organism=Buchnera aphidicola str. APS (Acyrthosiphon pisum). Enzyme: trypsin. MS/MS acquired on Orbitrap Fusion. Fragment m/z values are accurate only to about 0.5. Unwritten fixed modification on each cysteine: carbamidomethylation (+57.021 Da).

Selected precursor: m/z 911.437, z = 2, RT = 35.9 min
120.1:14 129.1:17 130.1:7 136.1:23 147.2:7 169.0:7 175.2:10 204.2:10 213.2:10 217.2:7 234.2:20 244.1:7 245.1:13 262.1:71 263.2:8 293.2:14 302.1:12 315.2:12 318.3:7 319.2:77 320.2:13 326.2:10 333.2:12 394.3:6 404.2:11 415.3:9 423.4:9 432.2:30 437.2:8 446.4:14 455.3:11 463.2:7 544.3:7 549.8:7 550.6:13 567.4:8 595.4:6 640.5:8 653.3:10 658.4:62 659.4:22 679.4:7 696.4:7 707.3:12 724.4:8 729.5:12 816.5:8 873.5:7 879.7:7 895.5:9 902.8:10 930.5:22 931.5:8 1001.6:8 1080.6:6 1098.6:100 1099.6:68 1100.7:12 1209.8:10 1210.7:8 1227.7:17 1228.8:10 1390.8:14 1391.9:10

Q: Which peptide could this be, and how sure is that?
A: NFGLYEPAGGSAPDIEGK [high]

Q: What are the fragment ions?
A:
* 120.1 = F immonium
* 129.1 = y1-H2O
* 136.1 = Y immonium
* 147.2 = y1
* 204.2 = y2
* 234.2 = a2
* 244.1 = b2-H2O
* 245.1 = b2-NH3
* 262.1 = b2
* 302.1 = b3-NH3
* 315.2 = y3-H2O
* 319.2 = b3
* 333.2 = y3
* 404.2 = a4
* 415.3 = b4-NH3
* 432.2 = b4
* 437.2 = y9++
* 446.4 = y4
* 544.3 = y5-NH3
* 549.8 = y12++
* 567.4 = a5
* 595.4 = b5
* 640.5 = y6-H2O
* 658.4 = y6
* 659.4 = y6 M+1
* 696.4 = a6
* 707.3 = b6-NH3
* 724.4 = b6
* 729.5 = y7
* 816.5 = y8
* 873.5 = y9
* 902.8 = precursor-H2O++
* 930.5 = y10
* 1001.6 = y11
* 1080.6 = y12-H2O
* 1098.6 = y12
* 1099.6 = y12 M+1
* 1227.7 = y13
* 1228.8 = y13 M+1
* 1390.8 = y14
* 1391.9 = y14 M+1

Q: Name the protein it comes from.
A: 3-isopropylmalate dehydrogenase (leuB, P56933), residues 276 to 293.

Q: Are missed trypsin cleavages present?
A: Zero missed sites.

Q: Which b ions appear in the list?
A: b2, b3, b4, b5 and b6.